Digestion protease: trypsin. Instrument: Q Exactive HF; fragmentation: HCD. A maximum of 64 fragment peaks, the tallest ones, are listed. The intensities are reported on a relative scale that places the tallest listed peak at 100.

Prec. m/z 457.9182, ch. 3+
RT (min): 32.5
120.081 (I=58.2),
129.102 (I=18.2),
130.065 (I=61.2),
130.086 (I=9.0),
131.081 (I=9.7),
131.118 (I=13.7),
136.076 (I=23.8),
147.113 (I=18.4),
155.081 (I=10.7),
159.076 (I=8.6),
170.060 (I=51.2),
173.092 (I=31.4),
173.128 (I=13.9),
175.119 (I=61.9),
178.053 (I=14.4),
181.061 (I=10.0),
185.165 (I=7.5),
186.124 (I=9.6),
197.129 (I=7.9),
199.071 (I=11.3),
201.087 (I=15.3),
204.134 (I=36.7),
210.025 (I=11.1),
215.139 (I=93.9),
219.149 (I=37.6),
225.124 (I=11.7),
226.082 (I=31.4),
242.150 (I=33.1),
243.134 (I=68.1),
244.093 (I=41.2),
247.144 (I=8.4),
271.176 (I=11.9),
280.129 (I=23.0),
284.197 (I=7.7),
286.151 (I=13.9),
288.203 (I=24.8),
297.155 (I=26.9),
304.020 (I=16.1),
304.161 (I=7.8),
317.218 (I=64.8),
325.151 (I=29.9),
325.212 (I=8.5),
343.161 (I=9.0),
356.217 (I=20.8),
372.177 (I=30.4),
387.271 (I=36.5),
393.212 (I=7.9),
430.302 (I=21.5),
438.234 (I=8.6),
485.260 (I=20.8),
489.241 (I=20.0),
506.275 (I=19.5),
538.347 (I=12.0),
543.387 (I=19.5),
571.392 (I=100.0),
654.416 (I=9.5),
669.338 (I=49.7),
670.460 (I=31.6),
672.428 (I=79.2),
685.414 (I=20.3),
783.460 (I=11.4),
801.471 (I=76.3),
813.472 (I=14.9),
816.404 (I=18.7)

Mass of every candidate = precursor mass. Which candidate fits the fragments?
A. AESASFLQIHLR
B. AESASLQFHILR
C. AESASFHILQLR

AESASLQFHILR, listed as B. b and y ion matches: 4 for A, 6 for B and 3 for C.

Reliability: 0.99
Fragment annotation:
mz,ion
175.119,y1
120.081,imm. F
173.092,a2
288.203,y2
685.414,y5
201.087,b2
813.472,y6
538.347,y4
271.176,y2-NH3
Likely co-fragmented peptide: IEELILGK, 2+, precursor 457.78. Ions: y1 147.113, y2 204.134, b2 243.134, y3 317.218, b3 372.177, y4 430.302, b4 485.260, y5 543.387, y6 672.428, y7 801.471